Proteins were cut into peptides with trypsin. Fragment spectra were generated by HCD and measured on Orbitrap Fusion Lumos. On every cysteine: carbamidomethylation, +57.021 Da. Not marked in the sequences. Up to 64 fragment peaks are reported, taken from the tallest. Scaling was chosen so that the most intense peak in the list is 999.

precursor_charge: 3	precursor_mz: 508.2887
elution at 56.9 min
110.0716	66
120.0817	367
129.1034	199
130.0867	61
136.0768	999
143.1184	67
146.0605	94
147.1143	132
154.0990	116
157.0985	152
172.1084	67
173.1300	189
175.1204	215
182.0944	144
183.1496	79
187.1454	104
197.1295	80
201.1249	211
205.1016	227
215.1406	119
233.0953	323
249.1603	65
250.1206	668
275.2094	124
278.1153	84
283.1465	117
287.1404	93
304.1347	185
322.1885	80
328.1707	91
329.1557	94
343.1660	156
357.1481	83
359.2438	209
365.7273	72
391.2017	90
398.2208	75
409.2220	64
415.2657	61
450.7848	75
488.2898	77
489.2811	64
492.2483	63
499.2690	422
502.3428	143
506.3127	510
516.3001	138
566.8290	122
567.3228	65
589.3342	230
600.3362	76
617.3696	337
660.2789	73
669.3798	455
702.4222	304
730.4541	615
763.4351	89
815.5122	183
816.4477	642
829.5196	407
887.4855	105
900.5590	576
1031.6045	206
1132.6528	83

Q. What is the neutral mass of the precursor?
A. 1521.844 Da = 3 × (m/z − 1.00728).

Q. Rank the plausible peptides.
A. NYLTMAVLDNLKK (very likely, 90%)

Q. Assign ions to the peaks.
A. 147.1143: y1, 275.2094: y2, 502.3428: y4, 617.3696: y5, 730.4541: y6, 365.7273: y6^2+, 829.5196: y7, 415.2657: y7^2+, 900.5590: y8, 450.7848: y8^2+, 1031.6045: y9, 516.3001: y9^2+, 1132.6528: y10, 566.8290: y10^2+, 278.1153: b2, 391.2017: b3, 492.2483: b4, 129.1034: y1-H2O, 130.0867: y1-NH3, 600.3362: y5-NH3, 250.1206: a2, 187.1454: int. LT-CO, 197.1295: int. LT-H2O, 215.1406: int. LT, 304.1347: int. TMA, 343.1660: int. LDN, 136.0768: imm. Y